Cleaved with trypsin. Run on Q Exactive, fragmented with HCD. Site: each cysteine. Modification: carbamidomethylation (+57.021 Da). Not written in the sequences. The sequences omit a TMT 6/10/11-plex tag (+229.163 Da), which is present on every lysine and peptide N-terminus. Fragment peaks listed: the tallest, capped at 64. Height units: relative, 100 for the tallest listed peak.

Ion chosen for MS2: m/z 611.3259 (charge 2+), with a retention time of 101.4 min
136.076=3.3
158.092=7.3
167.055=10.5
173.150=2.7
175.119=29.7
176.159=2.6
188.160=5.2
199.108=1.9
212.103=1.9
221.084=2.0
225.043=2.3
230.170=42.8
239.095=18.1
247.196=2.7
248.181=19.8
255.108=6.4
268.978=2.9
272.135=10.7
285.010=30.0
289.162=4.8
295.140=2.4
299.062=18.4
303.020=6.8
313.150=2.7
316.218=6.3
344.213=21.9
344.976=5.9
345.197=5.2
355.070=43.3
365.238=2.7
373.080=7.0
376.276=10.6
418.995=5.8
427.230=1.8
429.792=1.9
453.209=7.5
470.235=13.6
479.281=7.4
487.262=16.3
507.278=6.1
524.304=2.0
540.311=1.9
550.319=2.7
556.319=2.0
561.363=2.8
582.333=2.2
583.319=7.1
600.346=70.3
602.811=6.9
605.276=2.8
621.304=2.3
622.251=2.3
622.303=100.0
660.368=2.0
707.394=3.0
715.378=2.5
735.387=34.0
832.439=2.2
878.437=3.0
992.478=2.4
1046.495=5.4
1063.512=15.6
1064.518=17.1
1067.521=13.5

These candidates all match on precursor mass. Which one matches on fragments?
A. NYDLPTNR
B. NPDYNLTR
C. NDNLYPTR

Which one? A, NYDLPTNR.

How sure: 99%
What each peak is:
- 175.119: y(1)
- 289.162: y(2)
- 487.262: y(4)
- 600.346: y(5)
- 715.378: y(6)
- 878.437: y(7)
- 344.213: b(1)
- 507.278: b(2)
- 622.303: b(3)
- 735.387: b(4)
- 832.439: b(5)
- 158.092: y(1)-NH3
- 272.135: y(2)-NH3
- 470.235: y(4)-NH3
- 582.333: y(5)-H2O
- 583.319: y(5)-NH3
- 605.276: b(3)-NH3
- 316.218: a(1)
- 479.281: a(2)
- 707.394: a(4)
- 602.811: precursor-NH3++
- 199.108: PT internal
- 295.140: PTN-H2O internal
- 313.150: PTN internal
- 136.076: imm. Y
- 230.170: intact tag